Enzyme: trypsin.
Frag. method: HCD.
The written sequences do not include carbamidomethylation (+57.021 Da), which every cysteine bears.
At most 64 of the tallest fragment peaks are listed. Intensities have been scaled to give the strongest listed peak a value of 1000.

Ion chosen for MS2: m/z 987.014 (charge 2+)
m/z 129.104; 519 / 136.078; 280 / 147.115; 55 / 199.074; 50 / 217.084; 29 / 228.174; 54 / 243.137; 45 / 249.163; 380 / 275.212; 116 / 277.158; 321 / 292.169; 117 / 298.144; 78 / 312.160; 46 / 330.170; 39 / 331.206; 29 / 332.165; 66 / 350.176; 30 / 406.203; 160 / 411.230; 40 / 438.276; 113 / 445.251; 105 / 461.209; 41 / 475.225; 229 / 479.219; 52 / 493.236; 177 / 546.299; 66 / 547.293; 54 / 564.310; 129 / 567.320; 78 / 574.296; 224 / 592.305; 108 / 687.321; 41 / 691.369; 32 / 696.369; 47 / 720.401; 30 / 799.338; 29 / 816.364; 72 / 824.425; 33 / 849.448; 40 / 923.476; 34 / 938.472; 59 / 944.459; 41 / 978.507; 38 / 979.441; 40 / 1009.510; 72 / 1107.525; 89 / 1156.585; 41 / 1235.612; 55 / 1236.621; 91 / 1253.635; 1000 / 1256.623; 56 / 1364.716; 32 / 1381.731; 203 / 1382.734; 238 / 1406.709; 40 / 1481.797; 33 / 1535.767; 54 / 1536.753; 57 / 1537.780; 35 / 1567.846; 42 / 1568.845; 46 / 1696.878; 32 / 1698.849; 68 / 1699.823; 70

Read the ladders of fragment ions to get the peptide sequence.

In neutral form, the 2+ precursor at m/z 987.014 has a mass of 1972.013 Da.

From a start of water plus a proton (19.018), the y ions read from the C-terminal end:
y1 147.115: +128.097 = K
y2 275.212: +128.097 = K
y3 438.276: +163.064 = Y
y4 567.320: +129.044 = E
y5 696.369: +129.049 = E
y6 824.425: +128.056 = Q
y7 938.472: +114.047 = N
y8 1009.510: +71.038 = A
y9 1156.585: +147.075 = F
y10 1253.635: +97.050 = P
y11 1381.731: +128.096 = K
y13 1567.846: +186.115 = perhaps S + V (order unknown)
y14 1696.878: +129.032 = E
Spacing between the final y ion and MH+: 276.14 = perhaps L/I + Y (order unknown)

The b series goes from the N-terminus, and its starting value is a proton (1.007):
b2 277.158: +276.151 = perhaps L/I + Y (order unknown)
b3 406.203: +129.045 = E
b4 493.236: +87.033 = S
b5 592.305: +99.069 = V
b6 720.401: +128.096 = K
b? 1406.709: +686.308 = a gap (residues unknown)
b? 1535.767: +129.058 = E
The gap from the last b ion to the whole peptide (MH+, less water) is 419.24, which corresponds to a gap (residues unknown)

What the steps support is (276.151 Da)ESVKPFANQEEYKK; they leave the rest open.

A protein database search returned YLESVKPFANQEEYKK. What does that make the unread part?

The gap of 276.151 is YL, calculated 276.147.
Peptide mass: 1971.994 Da (calculated).

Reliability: confident
Peak labels: y10 1253.635; y1-H2O 129.104; a2 249.163; b2 277.158; immonium Y 136.078; y11 13C 1382.734; b4-H2O 475.225; b5-H2O 574.296; y11 1381.731; b4 493.236; b3 406.203; a5 564.310; internal YK 292.169; y2 275.212; y3 438.276; b5 592.305; y4 567.320; y8 1009.510; y7 938.472; y1 147.115; y10-H2O 1235.612; b13 1535.767; internal VK 228.174; internal ES-H2O 199.074; y5 696.369; internal LES-H2O 312.160; y13 13C 1568.845; internal LE 243.137; y13 1567.846; internal PFANQE 687.321; y9 1156.585; b12 1406.709; internal LES 330.170; prec-NH3++ 978.507; y6 824.425; y14 1696.878; y11++ 691.369; y11-NH3 1364.716; b6 720.401; internal ES 217.084